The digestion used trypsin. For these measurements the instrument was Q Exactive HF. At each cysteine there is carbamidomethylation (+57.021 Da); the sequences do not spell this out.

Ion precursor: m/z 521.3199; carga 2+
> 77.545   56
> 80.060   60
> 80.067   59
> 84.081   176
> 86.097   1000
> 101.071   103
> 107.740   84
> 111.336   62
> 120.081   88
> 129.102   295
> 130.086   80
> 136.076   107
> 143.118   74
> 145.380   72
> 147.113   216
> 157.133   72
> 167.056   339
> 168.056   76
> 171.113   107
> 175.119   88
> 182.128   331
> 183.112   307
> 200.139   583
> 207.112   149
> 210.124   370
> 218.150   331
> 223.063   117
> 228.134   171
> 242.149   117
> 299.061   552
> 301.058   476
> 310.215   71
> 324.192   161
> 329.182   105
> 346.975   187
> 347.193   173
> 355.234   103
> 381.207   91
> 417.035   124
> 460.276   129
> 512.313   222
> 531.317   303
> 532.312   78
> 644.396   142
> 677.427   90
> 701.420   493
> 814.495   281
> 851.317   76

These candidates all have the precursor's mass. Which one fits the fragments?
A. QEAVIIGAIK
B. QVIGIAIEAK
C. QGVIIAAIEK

B, namely QVIGIAIEAK.

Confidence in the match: 99%
Interpreted peaks: 84.081 (imm. K-NH3), 86.097 (imm. L/I), 101.071 (a1), 129.102 (y1-H2O), 130.086 (y1-NH3), 143.118 (int IG-CO), 147.113 (y1), 171.113 (int IG), 200.139 (a2), 210.124 (b2-H2O), 218.150 (y2), 228.134 (b2), 242.149 (int GIA), 324.192 (b3-NH3), 329.182 (y3-H2O), 347.193 (y3), 355.234 (int IGIA), 460.276 (y4), 512.313 (p-H2O^2+), 531.317 (y5), 644.396 (y6), 701.420 (y7)